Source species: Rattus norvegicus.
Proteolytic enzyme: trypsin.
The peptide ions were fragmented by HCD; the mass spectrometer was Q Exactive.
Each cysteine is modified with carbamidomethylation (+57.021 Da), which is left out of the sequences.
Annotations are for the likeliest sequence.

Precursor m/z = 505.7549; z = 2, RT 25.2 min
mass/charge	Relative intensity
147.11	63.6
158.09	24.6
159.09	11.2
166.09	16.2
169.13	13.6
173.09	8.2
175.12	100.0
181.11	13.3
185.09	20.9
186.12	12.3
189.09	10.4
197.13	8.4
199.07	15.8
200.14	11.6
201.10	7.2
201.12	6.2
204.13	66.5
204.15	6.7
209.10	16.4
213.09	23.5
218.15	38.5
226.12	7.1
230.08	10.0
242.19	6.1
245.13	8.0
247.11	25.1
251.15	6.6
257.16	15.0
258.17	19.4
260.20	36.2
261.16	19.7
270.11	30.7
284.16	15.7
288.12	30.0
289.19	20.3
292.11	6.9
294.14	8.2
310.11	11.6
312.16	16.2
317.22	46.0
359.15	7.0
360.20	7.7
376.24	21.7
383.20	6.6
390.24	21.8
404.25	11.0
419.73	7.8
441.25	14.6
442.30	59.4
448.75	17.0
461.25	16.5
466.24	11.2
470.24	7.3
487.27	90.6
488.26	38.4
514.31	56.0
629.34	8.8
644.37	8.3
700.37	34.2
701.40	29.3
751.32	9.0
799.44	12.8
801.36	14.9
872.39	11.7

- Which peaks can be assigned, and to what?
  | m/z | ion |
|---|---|
| 147.11 | y1 +K |
| 260.20 | y2 +L |
| 317.22 | y3 +G |
| 644.37 | y8 |
| 701.40 | y9 +G |
| 419.73 | y10 2+ +H |
| 310.11 | b3 +N(deam)GH |
| 751.32 | b10 |
| 242.19 | y2-H2O |
| 292.11 | b3-H2O |

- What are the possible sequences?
  N(deam)GHGAGGAAGLK
ID confidence: 0.98

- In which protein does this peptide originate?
  Ethanolamine-phosphate cytidylyltransferase (Pcyt2, O88637), residues 4 to 15.

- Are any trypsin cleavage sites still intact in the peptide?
  No missed cleavages.

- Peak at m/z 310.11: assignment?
  m/z 310.11 is assigned as b3, that is, the first 3 residues (NGH), charge 1+.

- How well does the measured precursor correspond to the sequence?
  Referenced to the computed m/z of 505.7543, the error is +1.1 ppm.